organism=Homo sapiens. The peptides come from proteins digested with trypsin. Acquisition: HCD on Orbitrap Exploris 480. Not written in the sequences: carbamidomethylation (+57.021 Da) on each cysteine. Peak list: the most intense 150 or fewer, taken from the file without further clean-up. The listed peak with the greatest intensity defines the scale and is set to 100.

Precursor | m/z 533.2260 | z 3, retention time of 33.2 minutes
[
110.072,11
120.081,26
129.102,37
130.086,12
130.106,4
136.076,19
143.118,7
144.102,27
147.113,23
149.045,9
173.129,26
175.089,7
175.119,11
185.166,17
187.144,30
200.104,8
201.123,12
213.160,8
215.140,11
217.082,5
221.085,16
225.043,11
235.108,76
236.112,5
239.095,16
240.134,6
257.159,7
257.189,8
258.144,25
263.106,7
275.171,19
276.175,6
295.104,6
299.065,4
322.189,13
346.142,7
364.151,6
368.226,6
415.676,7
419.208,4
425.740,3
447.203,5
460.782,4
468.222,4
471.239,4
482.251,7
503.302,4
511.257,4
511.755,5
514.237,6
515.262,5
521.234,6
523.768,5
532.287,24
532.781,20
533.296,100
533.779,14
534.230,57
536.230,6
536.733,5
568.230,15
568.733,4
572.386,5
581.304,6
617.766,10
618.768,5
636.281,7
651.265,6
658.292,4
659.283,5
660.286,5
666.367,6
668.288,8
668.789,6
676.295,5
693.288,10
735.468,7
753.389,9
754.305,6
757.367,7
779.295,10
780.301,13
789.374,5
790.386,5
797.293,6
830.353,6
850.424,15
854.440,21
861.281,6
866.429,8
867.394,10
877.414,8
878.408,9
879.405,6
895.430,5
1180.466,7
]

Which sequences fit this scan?
1. DFTVSAM(ox)HGDMDQK (prob. 0.99)

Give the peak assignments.
a2+ (235.108), y1-H2O+ (129.102), Imm-F (120.081), y2-NH3+ (258.144), y1+ (147.113), y2+ (275.171), y10++ (568.230), y1-NH3+ (130.086), Imm-H (110.072), y6+ (693.288), y11++ (617.766), y12++ (668.288), b2+ (263.106), b3-H2O+ (346.142), y7++ (415.676), y10-CH4SO++ (536.230), b3+ (364.151), y4+ (521.234), y7+ (830.353), y12++ isotope (668.789), y2+ isotope (276.175), y12-H2O++ (659.283), a2+ isotope (236.112), y10-CH4SO++ isotope (536.733), y1-H2O+ isotope (130.106), y10++ isotope (568.733)

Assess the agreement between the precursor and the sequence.
The calculated m/z comes out at 533.2256, for an error of +0.8 ppm.

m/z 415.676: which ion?
Ion y7++ is the peak at m/z 415.676: the last 7 residues (HGDMDQK), charge 2+.

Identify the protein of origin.
Eukaryotic initiation factor 4A-I (EIF4A1, P60842), residues 296 to 309.

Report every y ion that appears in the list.
y1, y2, y4, y6, y7, y10, y11 and y12.